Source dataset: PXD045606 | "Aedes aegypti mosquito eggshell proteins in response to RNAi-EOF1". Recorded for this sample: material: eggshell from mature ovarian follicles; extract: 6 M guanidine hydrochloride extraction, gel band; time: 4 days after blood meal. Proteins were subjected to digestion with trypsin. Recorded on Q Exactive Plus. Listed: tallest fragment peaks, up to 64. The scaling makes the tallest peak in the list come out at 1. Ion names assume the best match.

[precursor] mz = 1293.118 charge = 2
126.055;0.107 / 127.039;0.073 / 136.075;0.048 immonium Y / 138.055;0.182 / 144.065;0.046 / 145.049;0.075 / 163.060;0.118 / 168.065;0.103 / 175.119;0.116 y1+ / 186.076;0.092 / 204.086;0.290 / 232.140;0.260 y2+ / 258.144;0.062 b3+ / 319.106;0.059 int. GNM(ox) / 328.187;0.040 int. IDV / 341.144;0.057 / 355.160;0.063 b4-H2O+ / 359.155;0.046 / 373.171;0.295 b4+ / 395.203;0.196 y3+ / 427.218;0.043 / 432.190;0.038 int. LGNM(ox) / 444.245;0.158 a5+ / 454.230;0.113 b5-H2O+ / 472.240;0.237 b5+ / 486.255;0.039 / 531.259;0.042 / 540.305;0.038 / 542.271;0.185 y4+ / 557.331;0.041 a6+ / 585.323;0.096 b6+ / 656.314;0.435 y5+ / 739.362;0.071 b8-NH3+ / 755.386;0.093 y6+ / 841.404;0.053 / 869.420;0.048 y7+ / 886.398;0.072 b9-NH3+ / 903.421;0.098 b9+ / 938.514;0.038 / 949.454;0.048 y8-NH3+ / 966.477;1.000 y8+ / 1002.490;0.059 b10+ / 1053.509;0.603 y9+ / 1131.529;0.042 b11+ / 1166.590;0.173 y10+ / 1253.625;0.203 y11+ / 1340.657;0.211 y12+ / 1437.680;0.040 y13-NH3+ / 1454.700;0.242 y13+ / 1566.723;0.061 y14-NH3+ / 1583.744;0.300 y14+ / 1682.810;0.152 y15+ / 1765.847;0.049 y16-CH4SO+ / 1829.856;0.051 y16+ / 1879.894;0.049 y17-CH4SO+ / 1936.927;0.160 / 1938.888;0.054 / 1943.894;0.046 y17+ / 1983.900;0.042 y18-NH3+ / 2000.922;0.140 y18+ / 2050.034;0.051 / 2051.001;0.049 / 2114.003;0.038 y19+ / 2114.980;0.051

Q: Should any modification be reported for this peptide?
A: Yes, it carries oxidation on M9.

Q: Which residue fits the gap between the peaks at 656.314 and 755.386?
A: The residue mass of valine (V) is 99.068, which matches the gap of 99.072.

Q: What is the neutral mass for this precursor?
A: 2584.221 Da = 2 × (m/z − 1.00728).

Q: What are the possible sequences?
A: SGIDVLGNM(ox)VENSSLSPNVNFYGR
Conf.: secure

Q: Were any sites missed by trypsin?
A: None present.

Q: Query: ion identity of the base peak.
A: The ion y8+ gives the peak at m/z 966.477; it corresponds to the last 8 residues (PNVNFYGR), charge 1+.

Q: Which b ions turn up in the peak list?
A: b3, b4, b5, b6, b9, b10 and b11.